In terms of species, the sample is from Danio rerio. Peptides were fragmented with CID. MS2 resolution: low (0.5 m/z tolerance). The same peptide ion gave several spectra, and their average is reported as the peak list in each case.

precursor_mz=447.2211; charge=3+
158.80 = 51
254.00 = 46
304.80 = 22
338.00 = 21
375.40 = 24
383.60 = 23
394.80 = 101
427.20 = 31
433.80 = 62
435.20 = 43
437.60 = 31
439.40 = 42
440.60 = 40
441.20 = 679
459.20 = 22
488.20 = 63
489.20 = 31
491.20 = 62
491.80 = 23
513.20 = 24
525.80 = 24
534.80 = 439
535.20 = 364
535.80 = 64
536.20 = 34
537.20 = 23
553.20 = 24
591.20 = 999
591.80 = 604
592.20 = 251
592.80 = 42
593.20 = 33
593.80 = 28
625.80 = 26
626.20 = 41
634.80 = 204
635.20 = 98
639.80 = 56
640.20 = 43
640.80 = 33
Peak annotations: y10^2+ at 591.20, y9^2+ at 534.80, y11^2+ at 634.80, y10^3+ at 394.80, y8^2+ at 491.20, y7^2+ at 433.80, y4 at 459.20
Candidate peptides:
  ASISDYEDGVRK (almost certain)
Chemical formula: C56H90N16O22